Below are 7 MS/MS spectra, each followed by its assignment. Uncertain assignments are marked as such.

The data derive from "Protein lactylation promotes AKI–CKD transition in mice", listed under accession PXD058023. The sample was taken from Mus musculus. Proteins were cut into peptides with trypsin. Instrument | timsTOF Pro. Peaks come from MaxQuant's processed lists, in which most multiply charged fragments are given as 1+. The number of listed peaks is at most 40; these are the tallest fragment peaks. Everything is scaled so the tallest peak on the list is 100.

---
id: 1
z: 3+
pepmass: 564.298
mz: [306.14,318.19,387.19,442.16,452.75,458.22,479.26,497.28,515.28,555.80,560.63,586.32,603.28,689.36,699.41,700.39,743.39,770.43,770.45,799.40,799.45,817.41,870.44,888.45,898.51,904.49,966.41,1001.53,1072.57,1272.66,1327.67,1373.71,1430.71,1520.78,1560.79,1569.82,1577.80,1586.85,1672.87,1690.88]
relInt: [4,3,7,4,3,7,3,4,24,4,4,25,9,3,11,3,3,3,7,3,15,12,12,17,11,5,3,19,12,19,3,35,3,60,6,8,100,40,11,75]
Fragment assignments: 799.45 y6+; 898.51 y7+ +V; 1272.66 y11+; 1373.71 y12+ +T; 1520.78 y13+ +F; 1577.80 y14+ +G; 555.80 y9-H2O++; 1690.88 precursor+; 306.14 int GFT
Peptide: IGFTGSTEVGK[+86.0368]HIMK (confidence 35%)

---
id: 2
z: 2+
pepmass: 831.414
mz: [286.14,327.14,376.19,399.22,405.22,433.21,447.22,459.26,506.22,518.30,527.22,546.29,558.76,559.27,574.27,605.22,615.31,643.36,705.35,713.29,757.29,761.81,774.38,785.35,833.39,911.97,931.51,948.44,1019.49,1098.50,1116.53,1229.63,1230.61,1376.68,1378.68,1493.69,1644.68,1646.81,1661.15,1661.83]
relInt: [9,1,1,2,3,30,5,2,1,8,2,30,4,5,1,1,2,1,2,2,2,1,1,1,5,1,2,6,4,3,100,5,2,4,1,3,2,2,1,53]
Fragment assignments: 705.35 y5+; 948.44 y7+ +GW; 1019.49 y8+ +A; 1116.53 y9+ +P; 558.76 y9++; 1229.63 y10+ +I; 615.31 y10++; 1376.68 y11+ +F; 286.14 b3+ +DAV; 433.21 b4+ +F; 546.29 b5+ +I; 1098.50 y9-H2O+; 518.30 a5+; 1661.83 precursor+; 527.22 int PAGWD
Peptide: DAVFIPAGWDNEK[+72.0211]K (confidence 30%)

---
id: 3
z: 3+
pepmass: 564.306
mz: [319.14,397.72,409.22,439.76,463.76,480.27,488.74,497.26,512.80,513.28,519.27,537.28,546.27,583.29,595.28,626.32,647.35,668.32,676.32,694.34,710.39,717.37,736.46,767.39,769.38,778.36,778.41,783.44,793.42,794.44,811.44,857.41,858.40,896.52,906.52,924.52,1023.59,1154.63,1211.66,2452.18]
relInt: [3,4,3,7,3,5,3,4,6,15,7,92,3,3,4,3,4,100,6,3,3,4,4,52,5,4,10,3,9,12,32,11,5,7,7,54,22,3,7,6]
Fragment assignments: 409.22 y3+ +SFR; 480.27 y4+ +A; 537.28 y5+ +G; 668.32 y6+ +M; 767.39 y7+ +V; 710.39 b5+; 811.44 b6+ +T; 924.52 b7+ +I; 1023.59 b8+ +V; 1154.63 b9+ +M; 1211.66 b10+ +G; 519.27 y5-H2O+; 793.42 b6-H2O+; 906.52 b7-H2O+; 783.44 a6+
Peptide: KFGYK[+86.0368]TIVMGASFR (confidence 75%) / K[+86.0368]FGYKTIVMGASFR (confidence 15%)

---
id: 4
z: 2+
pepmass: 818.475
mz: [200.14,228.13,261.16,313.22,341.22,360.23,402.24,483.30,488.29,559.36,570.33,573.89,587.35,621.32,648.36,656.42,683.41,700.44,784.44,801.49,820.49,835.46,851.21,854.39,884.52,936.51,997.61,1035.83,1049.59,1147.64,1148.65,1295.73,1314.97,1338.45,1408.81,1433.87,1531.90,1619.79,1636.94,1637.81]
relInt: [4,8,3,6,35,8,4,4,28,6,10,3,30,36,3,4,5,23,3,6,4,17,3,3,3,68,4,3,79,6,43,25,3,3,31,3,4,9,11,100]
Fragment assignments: 621.32 y5+; 835.46 y6+ +K[+86.0368]; 936.51 y7+ +T; 1049.59 y8+ +I; 1148.65 y9+ +V; 1295.73 y10+ +F; 648.36 y10++; 1408.81 y11+ +L; 228.13 b2+ +NI; 341.22 b3+ +L; 488.29 b4+ +F; 587.35 b5+ +V; 700.44 b6+ +I; 801.49 b7+ +T; 570.33 b5-NH3+; 683.41 b6-NH3+; 997.61 b8-H2O+; 200.14 a2+; 313.22 a3+; 559.36 a5+; 261.16 int LF; 360.23 int LFV
Peptide: NILFVITK[+86.0368]PDVYK (confidence 90%)
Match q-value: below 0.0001
Residues whose order the peaks leave open: N1-I2, P9-K13

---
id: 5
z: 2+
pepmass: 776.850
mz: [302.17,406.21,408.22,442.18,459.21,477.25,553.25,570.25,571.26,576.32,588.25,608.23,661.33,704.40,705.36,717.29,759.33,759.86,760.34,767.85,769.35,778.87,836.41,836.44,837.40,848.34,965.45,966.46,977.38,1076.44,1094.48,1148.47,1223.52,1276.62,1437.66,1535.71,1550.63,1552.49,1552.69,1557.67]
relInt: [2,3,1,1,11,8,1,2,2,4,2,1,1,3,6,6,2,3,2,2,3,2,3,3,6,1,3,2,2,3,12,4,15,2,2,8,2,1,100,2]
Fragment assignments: 406.21 y3+ +MQK; 477.25 y4+ +A; 576.32 y5+ +V; 705.36 y6+ +E; 836.41 y7+ +M; 965.45 y8+ +E; 1094.48 y9+ +E; 1223.52 y10+ +E; 1437.66 y11+ +K[+86.0368]; 459.21 b3+ +DK[+86.0368]E; 588.25 b4+ +E; 717.29 b5+ +E; 848.34 b6+ +M; 977.38 b7+ +E; 1076.44 b8+ +V; 442.18 b3-NH3+; 302.17 a2+; 767.85 precursor-H2O++; 1552.69 precursor+
Peptide: DK[+86.0368]EEEMEVAMQK (confidence 90%)
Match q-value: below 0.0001
Residues whose order the peaks leave open: M10-K12

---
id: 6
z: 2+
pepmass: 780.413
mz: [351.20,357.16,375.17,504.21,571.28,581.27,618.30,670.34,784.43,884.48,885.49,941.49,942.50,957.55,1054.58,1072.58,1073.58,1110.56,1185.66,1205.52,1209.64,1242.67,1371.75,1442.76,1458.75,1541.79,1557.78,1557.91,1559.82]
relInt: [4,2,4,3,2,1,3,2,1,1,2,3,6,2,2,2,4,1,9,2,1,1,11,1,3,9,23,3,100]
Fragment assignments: 351.20 y3+ +FGK; 957.55 y8+; 1072.58 y9+ +D; 1185.66 y10+ +L; 1371.75 y11+ +W; 375.17 b3+ +TSW; 1110.56 b9+; 1209.64 b10+ +V; 1054.58 y9-H2O+; 357.16 b3-H2O+; 670.34 b11-NH3++; 1559.82 precursor+
Peptide: TSWLDGK[+86.0368]HVVFGK (confidence 85%)
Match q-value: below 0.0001
Residues whose order the peaks leave open: T1-S2, G6-V9, F11-K13

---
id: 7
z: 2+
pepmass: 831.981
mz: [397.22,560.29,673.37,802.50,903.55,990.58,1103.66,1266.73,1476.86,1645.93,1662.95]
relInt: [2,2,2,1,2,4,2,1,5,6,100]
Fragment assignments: 802.50 y6+; 903.55 y7+ +T; 990.58 y8+ +S; 1103.66 y9+ +L; 1266.73 y10+ +Y; 1476.86 y12+ +PL; 397.22 b3+ +WPL; 560.29 b4+ +Y; 673.37 b5+ +L; 1662.95 precursor+
Peptide: WPLYLSTK[+86.0368]NTILK (confidence 85%)
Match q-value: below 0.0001
Residues whose order the peaks leave open: P2-L3, K8-K13